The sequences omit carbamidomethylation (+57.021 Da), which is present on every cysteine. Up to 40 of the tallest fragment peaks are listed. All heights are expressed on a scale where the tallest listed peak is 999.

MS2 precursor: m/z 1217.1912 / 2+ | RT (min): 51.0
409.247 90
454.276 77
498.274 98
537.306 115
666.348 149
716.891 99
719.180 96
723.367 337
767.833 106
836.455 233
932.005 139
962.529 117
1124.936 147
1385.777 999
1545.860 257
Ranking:
1. [Gln->pyro-Glu]-QLALQEGLLVGISSGAAAAAAIQVAK (0.60)
Fragment annotation: b_4 (409.247), b_5 (537.306), b_6 (666.348), b_7 (723.367), b_8 (836.455), y_16 (1385.777)

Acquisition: Derived from Arabidopsis thaliana. The proteins had been digested by trypsin. Instrument: Q Exactive.